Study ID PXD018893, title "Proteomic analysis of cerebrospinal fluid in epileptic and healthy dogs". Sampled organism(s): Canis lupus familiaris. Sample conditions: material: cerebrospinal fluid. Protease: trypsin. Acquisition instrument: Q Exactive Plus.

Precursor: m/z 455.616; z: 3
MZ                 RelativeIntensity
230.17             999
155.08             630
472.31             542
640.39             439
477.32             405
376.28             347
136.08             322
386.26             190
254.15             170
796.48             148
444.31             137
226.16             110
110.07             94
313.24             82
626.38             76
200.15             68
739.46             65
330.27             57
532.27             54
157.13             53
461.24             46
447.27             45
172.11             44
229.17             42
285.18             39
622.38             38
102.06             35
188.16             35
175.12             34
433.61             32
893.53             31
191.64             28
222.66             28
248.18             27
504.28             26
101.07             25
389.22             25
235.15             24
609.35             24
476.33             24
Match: NK[TMT6plex]PGVYTK[TMT6plex] [0.99]
Molecular formula: C57[13C]8H107N13[15N]2O16 | Bond coverage: 6 of 7 | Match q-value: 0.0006 | Observed mass: 1363.826 Da | Residues the ladder does not order: N1-K2
Matched peaks: immonium Y = 136.08 | PG internal = 155.08 | tag ion = 230.17 | PGV internal = 254.15 | b3^2+ = 285.18 | y1 = 376.28 | a2 = 444.31 | y6^2+ = 447.27 | b2 = 472.31 | y2 = 477.32 | b4-NH3 = 609.35 | y3-H2O = 622.38 | b4 = 626.38 | y3 = 640.39 | y4 = 739.46 | y5 = 796.48 | y6 = 893.53